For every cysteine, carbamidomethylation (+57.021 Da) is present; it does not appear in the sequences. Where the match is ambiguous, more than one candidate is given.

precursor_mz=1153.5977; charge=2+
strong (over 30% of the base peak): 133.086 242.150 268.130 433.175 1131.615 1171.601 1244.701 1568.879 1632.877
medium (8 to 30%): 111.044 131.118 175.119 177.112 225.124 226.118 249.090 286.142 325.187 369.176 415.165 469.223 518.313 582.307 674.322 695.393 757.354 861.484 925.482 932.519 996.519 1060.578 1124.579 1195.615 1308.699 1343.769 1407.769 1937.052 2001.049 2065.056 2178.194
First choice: LQPSTM[+15.9949]PQVLAQATEILFM[+15.9949]R
Chance of being right: 99%
Share of listed intensity explained: 72% | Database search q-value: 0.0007 | Observed mass: 2305.181 Da
Labelled peaks:
mz,ion
175.119,y1 +R
469.223,y3 +FM[+15.9949]
582.307,y4 +L
695.393,y5 +I
925.482,y7 +TE
996.519,y8 +A
1124.579,y9 +Q
1195.615,y10 +A
1308.699,y11 +L
1407.769,y12 +V
1632.877,y14 +PQ
2065.056,y18
242.150,b2 +LQ
674.322,b6
861.484,y7-CH4SO
932.519,y8-CH4SO
1060.578,y9-CH4SO
1131.615,y10-CH4SO
1244.701,y11-CH4SO
1343.769,y12-CH4SO
1568.879,y14-CH4SO
2001.049,y18-CH4SO
225.124,b2-NH3
268.130,internal-PST-H2O
286.142,internal-PST
325.187,internal-PQV
433.175,internal-PSTM[+15.9949]

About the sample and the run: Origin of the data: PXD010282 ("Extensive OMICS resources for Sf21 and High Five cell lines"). The study covers Spodoptera frugiperda and Trichoplusia ni. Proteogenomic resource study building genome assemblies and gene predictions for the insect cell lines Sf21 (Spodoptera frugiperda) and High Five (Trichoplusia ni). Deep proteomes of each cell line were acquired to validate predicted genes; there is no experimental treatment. Digested with trypsin. Where isotope peaks gave a fragment's charge, it was converted to its singly charged m/z.